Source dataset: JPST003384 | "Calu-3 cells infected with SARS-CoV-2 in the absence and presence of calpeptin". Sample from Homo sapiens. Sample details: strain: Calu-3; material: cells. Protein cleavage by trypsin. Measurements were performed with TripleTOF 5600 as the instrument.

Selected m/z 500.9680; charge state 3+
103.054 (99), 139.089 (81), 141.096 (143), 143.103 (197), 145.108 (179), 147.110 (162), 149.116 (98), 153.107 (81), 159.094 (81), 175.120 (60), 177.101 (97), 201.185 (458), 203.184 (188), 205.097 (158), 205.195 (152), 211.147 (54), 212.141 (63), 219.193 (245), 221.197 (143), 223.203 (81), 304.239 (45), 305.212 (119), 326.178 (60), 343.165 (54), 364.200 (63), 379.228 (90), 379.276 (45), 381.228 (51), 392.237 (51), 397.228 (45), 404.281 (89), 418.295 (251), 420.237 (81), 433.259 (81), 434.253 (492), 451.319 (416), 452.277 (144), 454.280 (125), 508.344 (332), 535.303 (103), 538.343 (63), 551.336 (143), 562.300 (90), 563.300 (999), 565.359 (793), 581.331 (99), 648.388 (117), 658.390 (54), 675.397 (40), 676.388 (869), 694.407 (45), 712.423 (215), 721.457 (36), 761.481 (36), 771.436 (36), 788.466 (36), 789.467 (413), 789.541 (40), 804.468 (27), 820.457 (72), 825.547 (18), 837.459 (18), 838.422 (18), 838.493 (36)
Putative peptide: [+304.2054]-EELLFGGK[+304.2054]
Confidence: secure, 99%
Formula: C55[13C]14H113N15[15N]2O19
Theoretical neutral mass: 1499.8809 Da
Observed mass: 1499.882 Da
Peaks accounted for: 451.319 (y1), 508.344 (y2), 565.359 (y3), 712.423 (y4), 434.253 (b1), 563.300 (b2), 676.388 (b3), 789.467 (b4), 535.303 (a2), 648.388 (a3), 177.101 (internal FG-CO), 205.097 (internal FG), 305.212 (cleaved tag)